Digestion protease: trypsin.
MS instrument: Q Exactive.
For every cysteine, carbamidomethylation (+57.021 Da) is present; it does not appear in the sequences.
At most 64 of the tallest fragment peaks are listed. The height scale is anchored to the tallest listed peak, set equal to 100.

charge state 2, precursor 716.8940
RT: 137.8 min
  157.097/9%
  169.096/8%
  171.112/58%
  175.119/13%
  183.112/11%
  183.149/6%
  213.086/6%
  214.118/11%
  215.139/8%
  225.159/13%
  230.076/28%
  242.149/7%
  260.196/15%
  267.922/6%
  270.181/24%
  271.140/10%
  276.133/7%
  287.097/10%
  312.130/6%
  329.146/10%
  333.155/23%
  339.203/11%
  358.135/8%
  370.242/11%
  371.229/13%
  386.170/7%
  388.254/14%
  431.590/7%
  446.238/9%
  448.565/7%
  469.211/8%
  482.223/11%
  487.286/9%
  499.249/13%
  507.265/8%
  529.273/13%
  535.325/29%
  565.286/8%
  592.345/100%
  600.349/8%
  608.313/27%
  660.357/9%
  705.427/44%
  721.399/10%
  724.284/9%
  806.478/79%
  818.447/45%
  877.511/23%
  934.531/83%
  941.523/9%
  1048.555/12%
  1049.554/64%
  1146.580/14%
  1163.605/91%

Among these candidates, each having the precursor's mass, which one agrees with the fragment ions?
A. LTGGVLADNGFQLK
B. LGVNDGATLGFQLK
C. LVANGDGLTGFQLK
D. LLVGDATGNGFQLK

Option B, LGVNDGATLGFQLK. Number of matched b and y ions: 6 for A, 14 for B, 6 for C and 5 for D.

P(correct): 0.99
Ions assigned: int. GV (157.097), b2 (171.112), int. VN (214.118), int. TL (215.139), int. ND (230.076), int. QL (242.149), y2 (260.196), b3 (270.181), int. GVN (271.140), int. FQ (276.133), int. NDG (287.097), int. VND (329.146), int. GFQ (333.155), int. NDGA (358.135), y3-H2O (370.242), y3-NH3 (371.229), y3 (388.254), int. LGFQ (446.238), b5-NH3 (482.223), b5 (499.249), y4 (535.325), y5 (592.345), y13 2+ (660.357), y6 (705.427), y7 (806.478), y8 (877.511), y9 (934.531), y10 (1049.554), y11-NH3 (1146.580), y11 (1163.605)